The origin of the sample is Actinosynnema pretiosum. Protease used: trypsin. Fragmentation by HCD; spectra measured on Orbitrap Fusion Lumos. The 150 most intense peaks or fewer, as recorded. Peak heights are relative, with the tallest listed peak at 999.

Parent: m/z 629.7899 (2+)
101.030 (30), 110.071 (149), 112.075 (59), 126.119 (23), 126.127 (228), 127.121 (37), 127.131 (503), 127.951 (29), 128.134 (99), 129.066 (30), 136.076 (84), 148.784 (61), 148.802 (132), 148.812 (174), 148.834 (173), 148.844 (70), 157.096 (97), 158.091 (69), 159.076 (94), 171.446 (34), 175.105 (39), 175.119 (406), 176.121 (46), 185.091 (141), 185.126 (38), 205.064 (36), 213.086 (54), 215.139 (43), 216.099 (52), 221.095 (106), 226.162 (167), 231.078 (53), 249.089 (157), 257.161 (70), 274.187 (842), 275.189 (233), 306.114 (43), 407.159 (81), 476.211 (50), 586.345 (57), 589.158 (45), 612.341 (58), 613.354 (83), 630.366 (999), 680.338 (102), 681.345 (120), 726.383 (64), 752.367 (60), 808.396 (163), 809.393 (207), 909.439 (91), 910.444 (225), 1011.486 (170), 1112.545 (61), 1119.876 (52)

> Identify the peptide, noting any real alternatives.
1. M[Oxidation]TTTGAYQDVR (high, 99%)

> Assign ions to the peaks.
imm Y = 136.076, y1-NH3 = 158.091, y1 = 175.119, y1 isotope = 176.121, b2-CH4SO = 185.091, a2 = 221.095, b2-H2O = 231.078, b2 = 249.089, y2-NH3 = 257.161, y2 = 274.187, y2 isotope = 275.189, internal YQD = 407.159, y5 = 680.338, y7 = 808.396, y8 = 909.439